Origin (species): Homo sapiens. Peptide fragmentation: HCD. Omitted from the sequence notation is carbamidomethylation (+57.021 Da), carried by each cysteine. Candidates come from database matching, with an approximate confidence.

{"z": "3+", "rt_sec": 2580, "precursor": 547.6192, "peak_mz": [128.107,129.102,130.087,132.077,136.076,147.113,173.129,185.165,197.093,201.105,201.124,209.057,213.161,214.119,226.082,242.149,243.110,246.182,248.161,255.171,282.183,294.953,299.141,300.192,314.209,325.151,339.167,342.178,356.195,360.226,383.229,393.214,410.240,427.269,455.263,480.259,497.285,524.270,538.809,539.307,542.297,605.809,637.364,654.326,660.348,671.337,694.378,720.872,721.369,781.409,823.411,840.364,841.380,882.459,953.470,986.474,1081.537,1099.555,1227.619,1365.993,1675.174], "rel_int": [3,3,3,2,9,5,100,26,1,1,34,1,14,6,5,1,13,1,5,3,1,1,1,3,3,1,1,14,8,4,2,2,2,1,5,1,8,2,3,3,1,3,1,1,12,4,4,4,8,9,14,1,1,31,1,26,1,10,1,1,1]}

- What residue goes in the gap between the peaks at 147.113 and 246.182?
  gap=99.069; residue=valine (V); residue mass=99.068

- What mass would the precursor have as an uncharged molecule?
  1639.836 Da [(m/z − 1.00728) × 3].

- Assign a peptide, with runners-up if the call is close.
  SLVNQIYYYHNVK
Estimated confidence: 99%

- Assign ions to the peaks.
  a2+: 173.129
b2+: 201.124
y7+: 986.474
int. LV-CO: 185.165
int. VNQ: 342.178
y6+: 823.411
int. LV: 213.161
int. NQ: 243.110
y5+: 660.348
y8+: 1099.555
imm Y: 136.076
int. NQI: 356.195
y4+: 497.285
int. VN: 214.119
int. LVNQ: 455.263
y1+: 147.113
y10++: 671.337
y11++: 720.872
y3+: 360.226
b3+: 300.192
y1-H2O+: 129.102
y1-NH3+: 130.087
b6-H2O+: 637.364
b5+: 542.297
y9+: 1227.619
b3-H2O+: 282.183
int. QI: 242.149
y2+: 246.182
y4-NH3+: 480.259

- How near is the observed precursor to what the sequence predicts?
  theoretical_mz=547.6192; error=0.0 ppm.

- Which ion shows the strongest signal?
  That peak, m/z 173.129, is a2+: the first 2 residues (SL), charge 1+, minus CO.